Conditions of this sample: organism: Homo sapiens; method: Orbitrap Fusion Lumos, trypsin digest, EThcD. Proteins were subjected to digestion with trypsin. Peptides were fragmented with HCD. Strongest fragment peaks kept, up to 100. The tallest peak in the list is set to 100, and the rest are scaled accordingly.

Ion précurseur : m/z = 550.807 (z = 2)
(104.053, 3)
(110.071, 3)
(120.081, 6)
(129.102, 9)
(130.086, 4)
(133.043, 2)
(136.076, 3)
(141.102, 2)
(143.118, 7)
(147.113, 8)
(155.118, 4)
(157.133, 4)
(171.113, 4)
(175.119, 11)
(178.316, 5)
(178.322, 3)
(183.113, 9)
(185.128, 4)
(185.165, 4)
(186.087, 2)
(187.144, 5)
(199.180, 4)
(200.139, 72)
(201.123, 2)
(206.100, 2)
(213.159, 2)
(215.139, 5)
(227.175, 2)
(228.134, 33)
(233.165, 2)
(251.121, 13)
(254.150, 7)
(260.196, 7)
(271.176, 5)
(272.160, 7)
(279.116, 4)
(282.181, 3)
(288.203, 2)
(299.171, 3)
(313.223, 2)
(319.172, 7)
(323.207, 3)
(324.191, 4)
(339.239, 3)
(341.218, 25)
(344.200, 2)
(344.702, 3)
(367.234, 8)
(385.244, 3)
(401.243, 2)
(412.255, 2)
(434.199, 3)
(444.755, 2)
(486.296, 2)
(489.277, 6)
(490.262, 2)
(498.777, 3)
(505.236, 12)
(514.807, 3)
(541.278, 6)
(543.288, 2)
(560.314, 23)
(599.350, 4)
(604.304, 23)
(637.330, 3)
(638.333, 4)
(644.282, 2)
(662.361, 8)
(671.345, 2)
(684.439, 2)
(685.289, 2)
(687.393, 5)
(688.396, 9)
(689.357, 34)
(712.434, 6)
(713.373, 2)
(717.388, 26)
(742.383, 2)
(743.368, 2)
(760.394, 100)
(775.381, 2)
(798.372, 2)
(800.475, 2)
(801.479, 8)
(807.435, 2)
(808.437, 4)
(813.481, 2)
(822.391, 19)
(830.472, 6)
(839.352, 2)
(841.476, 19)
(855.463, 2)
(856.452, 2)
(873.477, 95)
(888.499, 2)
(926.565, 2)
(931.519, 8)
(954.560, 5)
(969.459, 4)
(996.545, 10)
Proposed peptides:
- NLLAEANSLR, 99%
Mods: none; Chemical formula: C46H81N15O16; Matched intensity: 54%; Bonds covered: 7 of 9; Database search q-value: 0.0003; Precursor neutral mass: 1099.599 Da
Assignments:
y1: 175.119
y2: 288.203
y4: 489.277
y5: 560.314
y6: 689.357
y7: 760.394
y8: 873.477
b2: 228.134
b3: 341.218
b4: 412.255
y2-NH3: 271.176
y5-NH3: 543.288
y6-H2O: 671.345
y7-H2O: 742.383
y7-NH3: 743.368
y8-H2O: 855.463
y8-NH3: 856.452
b3-H2O: 323.207
b3-NH3: 324.191
a2: 200.139
a3: 313.223
int(LA-CO): 157.133
int(SL-H2O): 183.113
int(LA): 185.128
int(AN): 186.087
int(LL-CO): 199.180
int(SL): 201.123
int(LL): 227.175
Apparently also in the isolation window: GITILVADSGR, 2+, precursor 551.32. Ions: b2 171.113, b3 272.160, y3 319.172, b4 385.244, y4 434.199, y5 505.236, y6 604.304, y7 717.388, y8 830.472, y9 931.519